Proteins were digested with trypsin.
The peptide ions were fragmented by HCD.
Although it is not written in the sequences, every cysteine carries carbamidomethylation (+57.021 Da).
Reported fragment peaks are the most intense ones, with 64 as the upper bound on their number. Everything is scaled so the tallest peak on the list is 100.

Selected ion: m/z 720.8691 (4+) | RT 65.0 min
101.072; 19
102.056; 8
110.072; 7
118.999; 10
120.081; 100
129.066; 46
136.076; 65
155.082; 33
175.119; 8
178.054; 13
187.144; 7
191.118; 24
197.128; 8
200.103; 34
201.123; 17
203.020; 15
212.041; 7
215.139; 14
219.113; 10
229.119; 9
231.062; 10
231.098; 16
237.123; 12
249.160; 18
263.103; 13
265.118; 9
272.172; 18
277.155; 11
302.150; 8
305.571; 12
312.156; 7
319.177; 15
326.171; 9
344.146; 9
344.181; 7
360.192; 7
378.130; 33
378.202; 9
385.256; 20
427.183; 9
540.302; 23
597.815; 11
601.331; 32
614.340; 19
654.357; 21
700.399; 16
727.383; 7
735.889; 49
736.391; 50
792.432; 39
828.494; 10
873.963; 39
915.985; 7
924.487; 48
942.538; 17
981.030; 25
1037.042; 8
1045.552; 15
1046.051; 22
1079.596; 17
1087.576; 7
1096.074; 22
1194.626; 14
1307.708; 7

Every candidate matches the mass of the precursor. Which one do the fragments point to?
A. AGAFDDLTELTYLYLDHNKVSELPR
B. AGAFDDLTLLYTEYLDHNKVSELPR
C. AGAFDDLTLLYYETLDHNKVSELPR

A - AGAFDDLTELTYLYLDHNKVSELPR.

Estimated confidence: secure, 99%
Ions assigned: F immonium 120.081; Y immonium 136.076; y12++ isotope 736.391; y12++ 735.889; y15++ 924.487; b2 129.066; y14++ 873.963; y13++ 792.432; b3 200.103; internal FDD 378.130; y5 601.331; y16++ 981.030; internal AF-CO 191.118; y9++ 540.302; y18++ 1096.074; y17++ isotope 1046.051; y11++ 654.357; y3 385.256; a2 101.072; y2 272.172; internal YL-CO 249.160; y8 942.538; y9 1079.596; internal DL-CO 201.123; internal TE 231.098; y6 700.399; y17++ 1045.552; internal LT 215.139; y10 1194.626; internal FD 263.103; internal TY-CO 237.123; y10++ 597.815; internal YL 277.155; internal AF 219.113; y7 828.494; internal DD 231.062; internal LTY 378.202; internal TY 265.118; internal DDL 344.146; internal LTE-H2O 326.171; internal DL 229.119; y17-NH3++ 1037.042; E immonium 102.056; internal LT-H2O 197.128; y1 175.119; y11 1307.708; internal LTY-H2O 360.192; internal LTE 344.181; internal LT-CO 187.144; y12-NH3++ 727.383; H immonium 110.072